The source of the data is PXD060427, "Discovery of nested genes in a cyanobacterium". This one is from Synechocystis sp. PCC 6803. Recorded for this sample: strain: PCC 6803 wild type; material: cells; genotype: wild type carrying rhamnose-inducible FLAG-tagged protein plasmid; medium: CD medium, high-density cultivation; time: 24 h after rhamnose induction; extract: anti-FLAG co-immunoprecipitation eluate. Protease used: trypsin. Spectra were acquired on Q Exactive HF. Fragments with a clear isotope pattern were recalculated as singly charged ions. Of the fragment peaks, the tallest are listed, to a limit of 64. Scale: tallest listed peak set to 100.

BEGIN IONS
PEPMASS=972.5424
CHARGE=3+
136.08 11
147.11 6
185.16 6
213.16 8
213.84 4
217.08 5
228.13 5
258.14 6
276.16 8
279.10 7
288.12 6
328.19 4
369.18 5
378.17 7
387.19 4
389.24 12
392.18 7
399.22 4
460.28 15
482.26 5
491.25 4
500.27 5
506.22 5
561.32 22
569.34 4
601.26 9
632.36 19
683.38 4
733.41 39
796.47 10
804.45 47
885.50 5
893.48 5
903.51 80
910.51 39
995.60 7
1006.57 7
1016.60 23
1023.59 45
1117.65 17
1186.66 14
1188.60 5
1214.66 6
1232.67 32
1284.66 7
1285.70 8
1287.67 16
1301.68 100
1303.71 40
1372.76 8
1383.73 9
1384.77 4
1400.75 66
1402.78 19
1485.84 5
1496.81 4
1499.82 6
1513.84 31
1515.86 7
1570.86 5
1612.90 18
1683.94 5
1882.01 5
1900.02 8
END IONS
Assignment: ILRADNLNIYDVLVADTIVATATALEK (firm, 99%)
Modifications: none
Chemical formula: C130H219N33O42
Calculated mass: 2914.6015 Da
Bonds covered: 22 of 26
Neutral mass: 2914.605 Da
Peak assignments:
136.08,immonium Y
147.11,y1
185.16,VL-CO internal
213.16,VL internal
217.08,DT internal
228.13,NL internal
258.14,y2-H2O
276.16,y2
279.10,YD internal
288.12,ADT internal
328.19,DVL internal
378.17,YDV internal
387.19,VADT internal
389.24,y3
392.18,IYD internal
399.22,LVAD internal
460.28,y4
491.25,IYDV internal
506.22,NIYD internal
561.32,y5
569.34,b5
632.36,y6
683.38,b6
733.41,y7
796.47,b7
804.45,y8
885.50,y9-H2O
893.48,b8-NH3
903.51,y9
910.51,b8
995.60,a9
1006.57,b9-NH3
1016.60,y10
1023.59,b9
1117.65,y11
1186.66,b10
1214.66,y12-H2O
1232.67,y12
1284.66,b11-NH3
1285.70,y13-H2O
1301.68,b11
1303.71,y13
1372.76,a12
1383.73,b12-NH3
1384.77,y14-H2O
1400.75,b12
1402.78,y14
1485.84,a13
1496.81,b13-NH3
1513.84,b13
1515.86,y15
1612.90,b14
1683.94,b15
1882.01,b17-H2O
1900.02,b17